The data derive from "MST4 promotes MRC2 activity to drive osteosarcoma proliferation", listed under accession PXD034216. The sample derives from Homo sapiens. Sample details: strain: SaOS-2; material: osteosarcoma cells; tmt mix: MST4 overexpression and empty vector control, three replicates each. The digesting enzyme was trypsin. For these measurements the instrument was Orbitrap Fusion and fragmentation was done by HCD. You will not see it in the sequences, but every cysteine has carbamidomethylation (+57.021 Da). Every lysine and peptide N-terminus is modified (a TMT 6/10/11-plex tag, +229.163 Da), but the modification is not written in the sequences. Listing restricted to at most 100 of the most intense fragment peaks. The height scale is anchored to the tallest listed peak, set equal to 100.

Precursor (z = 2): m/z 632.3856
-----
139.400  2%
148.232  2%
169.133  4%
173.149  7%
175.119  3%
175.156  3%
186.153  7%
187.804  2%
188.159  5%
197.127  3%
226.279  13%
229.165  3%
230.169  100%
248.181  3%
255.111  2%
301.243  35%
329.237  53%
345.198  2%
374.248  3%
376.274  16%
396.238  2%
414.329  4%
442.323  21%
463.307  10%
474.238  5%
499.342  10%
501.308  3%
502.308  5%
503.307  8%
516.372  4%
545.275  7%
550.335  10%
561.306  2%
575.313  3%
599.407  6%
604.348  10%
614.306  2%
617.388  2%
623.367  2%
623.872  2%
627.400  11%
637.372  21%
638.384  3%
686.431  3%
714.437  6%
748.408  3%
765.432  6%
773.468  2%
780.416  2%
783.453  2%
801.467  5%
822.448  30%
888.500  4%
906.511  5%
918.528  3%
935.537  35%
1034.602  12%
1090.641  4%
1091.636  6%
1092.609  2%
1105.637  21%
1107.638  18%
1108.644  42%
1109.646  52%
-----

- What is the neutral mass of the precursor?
  1262.757 Da, where the mass equals 2 times (m/z − 1.00728).

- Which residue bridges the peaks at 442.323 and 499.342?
  The match is glycine (G): gap 57.019, residue mass 57.021.

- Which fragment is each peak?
  376.274 [y1 +K], 463.307 [y2 +S], 550.335 [y3 +S], 637.372 [y4 +S], 765.432 [y5 +Q], 822.448 [y6 +G], 935.537 [y7 +L], 329.237 [b1 +V], 442.323 [b2 +L], 499.342 [b3 +G], 627.400 [b4 +Q], 714.437 [b5 +S], 801.467 [b6 +S], 888.500 [b7 +S], 748.408 [y5-NH3], 783.453 [b6-H2O], 301.243 [a1], 414.329 [a2], 599.407 [a4], 773.468 [a6], 623.872 [precursor-NH3++], 230.169 [cleaved tag]

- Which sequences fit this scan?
  VLGQSSSK
Probability: 99%

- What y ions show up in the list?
  y1, y2, y3, y4, y5, y6 and y7.

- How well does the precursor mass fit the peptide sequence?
  Theory gives m/z 632.3873; the error is then -2.6 ppm.